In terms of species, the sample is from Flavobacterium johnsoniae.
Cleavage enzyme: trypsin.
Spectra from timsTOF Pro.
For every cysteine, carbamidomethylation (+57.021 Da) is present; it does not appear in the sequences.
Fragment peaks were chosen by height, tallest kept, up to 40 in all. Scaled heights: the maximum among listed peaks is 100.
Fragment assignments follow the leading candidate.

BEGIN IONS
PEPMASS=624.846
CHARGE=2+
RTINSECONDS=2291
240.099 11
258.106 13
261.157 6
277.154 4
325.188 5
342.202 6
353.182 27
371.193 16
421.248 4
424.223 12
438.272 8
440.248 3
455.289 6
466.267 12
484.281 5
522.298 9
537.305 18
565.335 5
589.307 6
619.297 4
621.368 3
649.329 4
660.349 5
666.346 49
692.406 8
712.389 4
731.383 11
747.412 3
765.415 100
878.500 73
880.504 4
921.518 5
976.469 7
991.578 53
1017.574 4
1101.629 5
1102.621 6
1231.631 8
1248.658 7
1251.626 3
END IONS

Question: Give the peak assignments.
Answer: 261.157 is y2; 424.223 is y3; 537.305 is y4; 666.346 is y5; 765.415 is y6; 878.500 is y7; 991.578 is y8; 258.106 is b2; 371.193 is b3; 484.281 is b4; 712.389 is b6; 747.412 is y6-18; 1101.629 is y9-18; 1102.621 is y9-17; 240.099 is b2-18; 353.182 is b3-18; 466.267 is b4-18; 565.335 is b5-18; 277.154 is int. LY; 342.202 is int. IVE; 455.289 is int. LIVE

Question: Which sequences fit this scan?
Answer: EQLIVELYNK, confident

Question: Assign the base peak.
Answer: The ion at m/z 765.415 is y6, corresponding to the last 6 residues (VELYNK), charge 1+.